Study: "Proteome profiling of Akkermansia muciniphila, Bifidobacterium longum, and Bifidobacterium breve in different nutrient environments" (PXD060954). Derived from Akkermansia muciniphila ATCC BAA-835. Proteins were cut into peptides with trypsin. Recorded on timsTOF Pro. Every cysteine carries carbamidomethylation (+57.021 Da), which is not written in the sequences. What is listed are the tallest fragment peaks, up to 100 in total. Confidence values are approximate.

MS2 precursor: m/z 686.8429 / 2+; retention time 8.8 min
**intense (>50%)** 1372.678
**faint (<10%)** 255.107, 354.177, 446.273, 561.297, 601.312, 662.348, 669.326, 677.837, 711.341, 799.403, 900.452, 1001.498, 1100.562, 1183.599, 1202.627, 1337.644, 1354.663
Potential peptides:
1) GNTVTTHTDLTGR: 99%
Chemical formula: C55H93N19O22 | Theoretical neutral mass: 1371.6743 Da | Precursor mass error: -2.2 ppm | Explained intensity: 92% | Backbone bonds with an ion: 8 of 12 | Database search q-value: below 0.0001 | Order taken from the database: G1-N2, L10-R13
Ions assigned:
* 255.11 = b3-H2O
* 354.18 = b4-H2O
* 446.27 = y4
* 561.30 = y5
* 601.31 = y11++
* 662.35 = y6
* 677.84 = prec-H2O++
* 711.34 = b7
* 799.40 = y7
* 900.45 = y8
* 1001.50 = y9
* 1100.56 = y10
* 1183.60 = y11-H2O
* 1372.68 = prec